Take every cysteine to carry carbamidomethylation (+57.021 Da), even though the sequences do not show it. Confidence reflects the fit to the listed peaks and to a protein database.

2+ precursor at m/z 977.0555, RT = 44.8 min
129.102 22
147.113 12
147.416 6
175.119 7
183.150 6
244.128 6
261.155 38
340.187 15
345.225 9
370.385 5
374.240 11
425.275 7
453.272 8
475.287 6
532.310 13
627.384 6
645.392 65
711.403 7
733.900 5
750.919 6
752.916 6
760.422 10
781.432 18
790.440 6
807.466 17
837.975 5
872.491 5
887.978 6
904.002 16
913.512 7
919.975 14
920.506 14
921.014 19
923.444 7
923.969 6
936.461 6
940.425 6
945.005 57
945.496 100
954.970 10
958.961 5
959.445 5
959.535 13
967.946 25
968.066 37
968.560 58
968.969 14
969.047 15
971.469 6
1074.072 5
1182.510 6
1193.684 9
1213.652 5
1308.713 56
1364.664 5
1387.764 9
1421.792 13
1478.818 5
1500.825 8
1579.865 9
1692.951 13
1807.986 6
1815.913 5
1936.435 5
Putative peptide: LPELLTERQLDLGTLNK, very strong, 99%
Mods: none
Molecular formula: C86H149N23O28
Theoretical neutral mass: 1952.0942 Da
Mass error: +1.1 ppm
Intensity explained: 49%
Observed mass: 1952.096 Da
Residues whose order the peaks leave open: P2-E3, T6-L10
Peak labels: 129.102 = y_1-H2O; 147.113 = y_1; 183.150 = a_2; 244.128 = y_2-NH3; 261.155 = y_2; 340.187 = b_3; 374.240 = y_3; 425.275 = a_4; 453.272 = b_4; 475.287 = y_4; 532.310 = y_5; 627.384 = y_6-H2O; 645.392 = y_6; 711.403 = b_12 2+; 750.919 = y_13 2+; 760.422 = y_7; 781.432 = b_14-H2O 2+; 790.440 = b_14 2+; 807.466 = y_14 2+; 837.975 = b_15-H2O 2+; 904.002 = b_16 2+; 920.506 = y_16 2+; 921.014 = y_16 2+ M+1; 1193.684 = b_10; 1308.713 = b_11; 1387.764 = y_12; 1421.792 = b_12; 1478.818 = b_13; 1500.825 = y_13; 1579.865 = b_14; 1692.951 = b_15

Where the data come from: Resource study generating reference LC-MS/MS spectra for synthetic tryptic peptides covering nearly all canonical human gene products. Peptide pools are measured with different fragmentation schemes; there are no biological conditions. Sample details: run type: standard. Fragmented by HCD. These are synthetic peptides, not a digest.